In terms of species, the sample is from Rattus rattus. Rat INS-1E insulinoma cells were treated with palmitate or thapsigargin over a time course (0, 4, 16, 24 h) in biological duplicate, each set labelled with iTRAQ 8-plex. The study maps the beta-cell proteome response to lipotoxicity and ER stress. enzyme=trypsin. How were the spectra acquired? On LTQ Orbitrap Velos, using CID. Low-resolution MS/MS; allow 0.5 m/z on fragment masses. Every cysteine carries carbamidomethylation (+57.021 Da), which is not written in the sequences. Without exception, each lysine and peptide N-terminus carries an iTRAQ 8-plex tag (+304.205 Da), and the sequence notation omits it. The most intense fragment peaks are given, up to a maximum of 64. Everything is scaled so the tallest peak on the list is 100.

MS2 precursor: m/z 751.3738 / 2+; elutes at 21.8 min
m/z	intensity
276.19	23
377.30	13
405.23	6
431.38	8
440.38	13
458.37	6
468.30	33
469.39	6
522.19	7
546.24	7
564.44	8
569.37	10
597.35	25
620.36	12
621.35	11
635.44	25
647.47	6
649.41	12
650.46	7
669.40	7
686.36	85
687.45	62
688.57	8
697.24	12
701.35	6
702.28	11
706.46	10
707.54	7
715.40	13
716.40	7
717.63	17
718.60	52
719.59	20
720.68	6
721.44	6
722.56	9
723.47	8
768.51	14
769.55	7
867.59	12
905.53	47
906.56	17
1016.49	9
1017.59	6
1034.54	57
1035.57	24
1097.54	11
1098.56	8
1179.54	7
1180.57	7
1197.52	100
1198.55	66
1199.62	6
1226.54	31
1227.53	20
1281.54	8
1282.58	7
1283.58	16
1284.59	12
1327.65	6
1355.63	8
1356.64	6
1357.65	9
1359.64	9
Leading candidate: YEGNVTEETR
How sure: near certain
Runners-up: none
Elemental formula: C56[13C]7H100N17[15N]O24
Theoretical neutral mass: 1500.7363 Da
Matched intensity: 36%
Cleavages seen: 7 of 9
From protein: DEAH-box helicase 37 (Dhx37, A0ABK0LZ73)
Labelled peaks: 276.19 = y2, 405.23 = y3, 440.38 = a1, 468.30 = b1, 469.39 = b1 isotope, 569.37 = a2, 597.35 = b2, 635.44 = y5, 768.51 = b4, 769.55 = b4 isotope, 867.59 = b5, 905.53 = y8, 906.56 = y8 isotope, 1016.49 = y9-H2O, 1034.54 = y9, 1035.57 = y9 isotope, 1097.54 = b7, 1098.56 = b7 isotope, 1226.54 = b8, 1227.53 = b8 isotope, 1327.65 = b9